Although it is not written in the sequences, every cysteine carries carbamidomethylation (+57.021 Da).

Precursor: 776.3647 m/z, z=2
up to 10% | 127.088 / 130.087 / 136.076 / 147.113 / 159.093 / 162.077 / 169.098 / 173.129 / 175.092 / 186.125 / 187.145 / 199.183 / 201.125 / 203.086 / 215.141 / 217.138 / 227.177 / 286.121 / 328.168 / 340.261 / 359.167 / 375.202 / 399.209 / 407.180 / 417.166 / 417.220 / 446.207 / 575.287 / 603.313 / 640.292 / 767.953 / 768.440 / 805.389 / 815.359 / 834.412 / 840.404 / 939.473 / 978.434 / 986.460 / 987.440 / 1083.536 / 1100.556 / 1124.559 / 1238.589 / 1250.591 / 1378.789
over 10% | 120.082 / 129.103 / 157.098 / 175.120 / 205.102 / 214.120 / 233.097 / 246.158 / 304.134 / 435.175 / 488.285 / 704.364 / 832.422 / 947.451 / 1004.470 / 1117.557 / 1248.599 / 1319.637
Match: TMAMIGDGATDLEAR (firm)
Elemental formula: C62H106N18O24S2 | Intensity explained: 69% | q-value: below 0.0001
Ions assigned:
175.092 internal-MA-CO
175.120 y1
203.086 internal-MA
205.102 a2
233.097 b2
246.158 y2
286.121 b3-H2O
304.134 b3
375.202 y3
407.180 a4
417.166 b4-H2O
435.175 b4
488.285 y4
603.313 y5
704.364 y6
832.422 y8
947.451 y9
986.460 y10-H2O
987.440 y10-NH3
1004.470 y10
1117.557 y11
1248.599 y12
1319.637 y13

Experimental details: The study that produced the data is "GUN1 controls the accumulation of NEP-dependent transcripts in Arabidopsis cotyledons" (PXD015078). The biological source of the sample is Arabidopsis thaliana. Experimental condition: strain: Col-0; genotype: wild type; material: seedlings (cotyledons); treatment: lincomycin; time: 6 days after sowing; extract: soluble protein fraction. The digestion used trypsin. Spectrometer: Q Exactive.